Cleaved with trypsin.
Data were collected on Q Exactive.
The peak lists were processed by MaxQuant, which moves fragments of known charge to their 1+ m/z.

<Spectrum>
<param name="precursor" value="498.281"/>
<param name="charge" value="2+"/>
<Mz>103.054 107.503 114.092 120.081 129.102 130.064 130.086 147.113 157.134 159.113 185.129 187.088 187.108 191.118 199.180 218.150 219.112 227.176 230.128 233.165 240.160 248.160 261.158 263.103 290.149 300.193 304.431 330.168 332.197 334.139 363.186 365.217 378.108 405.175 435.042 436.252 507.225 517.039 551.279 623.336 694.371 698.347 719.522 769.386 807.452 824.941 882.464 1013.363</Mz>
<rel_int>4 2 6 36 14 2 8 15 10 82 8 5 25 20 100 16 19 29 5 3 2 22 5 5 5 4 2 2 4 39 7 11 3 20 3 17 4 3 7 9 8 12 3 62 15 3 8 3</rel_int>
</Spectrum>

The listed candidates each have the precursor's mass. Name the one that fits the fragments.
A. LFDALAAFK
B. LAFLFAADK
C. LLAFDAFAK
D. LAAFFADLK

Candidate C: LLAFDAFAK. Looking at matched b and y ions, we get 5 for A, 5 for B, 9 for C and 3 for D.

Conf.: very high, 99%
Identified fragments: 199.180: a2+ | 769.386: y7+ | 334.139: AFD internal | 120.081: immonium F | 227.176: b2+ | 405.175: AFDA internal | 191.118: AF-CO internal | 219.112: AF internal | 436.252: y4+ | 218.150: y2+ | 147.113: y1+ | 129.102: y1-H2O+ | 698.347: y6+ | 365.217: y3+ | 157.134: LA-CO internal | 185.129: LA internal | 130.086: y1-NH3+ | 882.464: y8+ | 551.279: y5+ | 263.103: FD internal | 290.149: AFA internal | 332.197: LAF internal